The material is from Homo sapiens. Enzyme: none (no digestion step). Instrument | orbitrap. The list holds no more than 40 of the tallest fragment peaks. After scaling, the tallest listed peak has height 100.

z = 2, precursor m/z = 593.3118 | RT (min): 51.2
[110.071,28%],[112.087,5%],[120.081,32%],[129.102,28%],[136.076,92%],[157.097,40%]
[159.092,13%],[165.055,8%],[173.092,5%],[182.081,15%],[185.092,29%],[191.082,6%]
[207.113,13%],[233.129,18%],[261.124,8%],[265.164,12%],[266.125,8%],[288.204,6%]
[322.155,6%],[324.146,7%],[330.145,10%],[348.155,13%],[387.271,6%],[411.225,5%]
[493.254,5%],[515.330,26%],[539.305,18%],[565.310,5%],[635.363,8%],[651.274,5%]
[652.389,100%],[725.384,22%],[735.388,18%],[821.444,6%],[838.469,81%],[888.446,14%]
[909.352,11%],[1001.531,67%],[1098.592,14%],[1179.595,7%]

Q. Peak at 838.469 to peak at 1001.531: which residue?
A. A difference of 163.062 is observed; it matches tyrosine (Y), residue mass 163.063.

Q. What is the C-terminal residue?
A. Residue: leucine or isoleucine (L/I).

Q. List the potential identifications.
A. SPYWHQVRL (very strong)

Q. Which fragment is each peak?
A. 288.204 (y2), 387.271 (y3), 515.330 (y4), 652.389 (y5), 838.469 (y6), 1001.531 (y7), 1098.592 (y8), 185.092 (b2), 348.155 (b3), 635.363 (y5-NH3), 821.444 (y6-NH3), 411.225 (y6-NH3^2), 330.145 (b3-H2O), 157.097 (a2), 233.129 (internal-PY-CO), 261.124 (internal-PY), 266.125 (internal-HQ), 324.146 (internal-WH), 110.071 (immonium H), 112.087 (immonium R-NH3), 136.076 (immonium Y), 159.092 (immonium W)

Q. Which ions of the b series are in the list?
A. b2 and b3.